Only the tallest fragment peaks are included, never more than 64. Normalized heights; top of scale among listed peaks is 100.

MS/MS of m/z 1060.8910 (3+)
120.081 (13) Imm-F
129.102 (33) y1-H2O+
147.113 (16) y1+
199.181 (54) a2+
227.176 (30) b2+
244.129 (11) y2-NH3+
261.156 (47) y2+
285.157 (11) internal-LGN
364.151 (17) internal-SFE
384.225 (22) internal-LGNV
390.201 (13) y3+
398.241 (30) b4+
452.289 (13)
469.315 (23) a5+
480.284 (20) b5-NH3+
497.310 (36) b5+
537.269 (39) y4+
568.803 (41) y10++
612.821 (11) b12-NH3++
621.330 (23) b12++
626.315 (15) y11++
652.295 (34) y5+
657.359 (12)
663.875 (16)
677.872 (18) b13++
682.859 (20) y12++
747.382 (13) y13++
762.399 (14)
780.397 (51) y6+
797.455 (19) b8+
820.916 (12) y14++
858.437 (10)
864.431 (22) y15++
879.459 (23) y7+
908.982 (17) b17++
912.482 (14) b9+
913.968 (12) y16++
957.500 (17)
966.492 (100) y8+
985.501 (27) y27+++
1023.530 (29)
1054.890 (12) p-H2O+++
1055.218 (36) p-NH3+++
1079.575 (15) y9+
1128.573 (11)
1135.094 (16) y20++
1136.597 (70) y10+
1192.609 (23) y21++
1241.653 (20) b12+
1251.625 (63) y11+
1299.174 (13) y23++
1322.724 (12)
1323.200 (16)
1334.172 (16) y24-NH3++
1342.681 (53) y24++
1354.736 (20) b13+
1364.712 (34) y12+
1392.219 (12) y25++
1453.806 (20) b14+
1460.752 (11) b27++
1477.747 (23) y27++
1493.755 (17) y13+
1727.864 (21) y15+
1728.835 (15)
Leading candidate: LLGNVSNVDKSNIVSFELDGISVKDFENK [99%]
Formula: C140H226N36O48
Explained intensity: 89%
Bond coverage: 23 of 28
Protein: Conserved hypothetical archaeal protein (MMP1070, Q6LYC1)
Location: 40-68
Measured neutral mass: 3179.651 Da

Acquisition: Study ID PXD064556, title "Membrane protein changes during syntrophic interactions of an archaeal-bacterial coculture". Species listed for the study: Nitratidesulfovibrio vulgaris str. Hildenborough and Methanococcus maripaludis S2. Conditions of this sample: treatment: monoculture; material: whole cells; medium: CCMA medium, anaerobic, 37 °C; time: stationary phase. Digestion protease: trypsin. Acquisition details: instrument Orbitrap Exploris 480, fragmentation HCD.